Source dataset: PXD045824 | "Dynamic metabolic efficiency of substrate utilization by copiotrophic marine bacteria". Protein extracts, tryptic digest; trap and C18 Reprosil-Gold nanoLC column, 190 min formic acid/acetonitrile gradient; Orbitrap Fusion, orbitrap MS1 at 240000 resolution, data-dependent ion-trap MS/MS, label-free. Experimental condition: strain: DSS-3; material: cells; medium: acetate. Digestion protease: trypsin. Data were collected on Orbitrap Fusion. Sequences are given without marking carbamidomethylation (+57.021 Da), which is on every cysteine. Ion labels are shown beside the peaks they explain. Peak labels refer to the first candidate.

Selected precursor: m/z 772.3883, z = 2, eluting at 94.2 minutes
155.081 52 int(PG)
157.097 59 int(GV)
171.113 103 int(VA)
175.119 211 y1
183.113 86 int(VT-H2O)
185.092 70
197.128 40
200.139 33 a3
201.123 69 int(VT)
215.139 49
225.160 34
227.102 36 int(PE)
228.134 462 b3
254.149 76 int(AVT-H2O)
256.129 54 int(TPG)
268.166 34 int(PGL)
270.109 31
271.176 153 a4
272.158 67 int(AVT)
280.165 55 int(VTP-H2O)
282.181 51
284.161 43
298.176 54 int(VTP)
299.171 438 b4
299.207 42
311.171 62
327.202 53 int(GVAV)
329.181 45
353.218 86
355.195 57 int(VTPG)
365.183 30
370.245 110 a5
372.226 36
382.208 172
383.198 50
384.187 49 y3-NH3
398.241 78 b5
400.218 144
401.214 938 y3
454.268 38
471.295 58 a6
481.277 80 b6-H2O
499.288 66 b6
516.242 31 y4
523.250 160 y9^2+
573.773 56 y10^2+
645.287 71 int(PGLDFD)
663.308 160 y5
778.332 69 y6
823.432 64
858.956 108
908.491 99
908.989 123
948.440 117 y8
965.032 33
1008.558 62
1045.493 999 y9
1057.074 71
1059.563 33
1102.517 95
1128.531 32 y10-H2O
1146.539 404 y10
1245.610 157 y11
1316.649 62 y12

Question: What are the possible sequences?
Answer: {"AGVAVTPGLDFDPER": 0.99}

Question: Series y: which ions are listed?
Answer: y1, y3, y4, y5, y6, y8, y9, y10, y11 and y12.